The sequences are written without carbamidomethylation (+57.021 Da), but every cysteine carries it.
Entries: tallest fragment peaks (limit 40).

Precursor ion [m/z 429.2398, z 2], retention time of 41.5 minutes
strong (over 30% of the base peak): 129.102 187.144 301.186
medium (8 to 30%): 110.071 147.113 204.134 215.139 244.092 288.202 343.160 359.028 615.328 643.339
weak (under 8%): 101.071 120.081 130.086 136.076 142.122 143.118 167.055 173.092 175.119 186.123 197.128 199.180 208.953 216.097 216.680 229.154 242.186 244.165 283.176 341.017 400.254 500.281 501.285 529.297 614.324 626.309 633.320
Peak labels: 147.11 [y1 +K], 204.13 [y2 +G], 301.19 [y3 +P], 400.25 [y4 +V], 529.30 [y5 +E], 643.34 [y6 +N], 215.14 [b2 +TI], 129.10 [y1-H2O], 130.09 [y1-NH3], 186.12 [y2-H2O], 283.18 [y3-H2O], 626.31 [y6-NH3], 197.13 [b2-H2O], 187.14 [a2], 216.10 [internal NE-CO], 244.09 [internal NE], 343.16 [internal NEV]
Proposed peptides: {"TINEVPGK": "about even, 50%", "TLNEVPGK": "about even, 50%"}
Mass alone cannot separate the I and L versions.
Precursor neutral mass: 856.465 Da

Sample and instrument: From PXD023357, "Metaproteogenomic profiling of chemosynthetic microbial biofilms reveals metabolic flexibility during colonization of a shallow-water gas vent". Recorded for this sample: organism: microbial mat metagenome (Epsilon- and Gammaproteobacteria); material: filamentous microbial biofilm; setting: shallow-water marine gas vent, about 3 m depth; extract: total protein, Laemmli buffer and urea, in-gel trypsin digest; method: label-free nanoLC-MS/MS, C18, Q Exactive HF, data-dependent acquisition. Digestion protease: trypsin.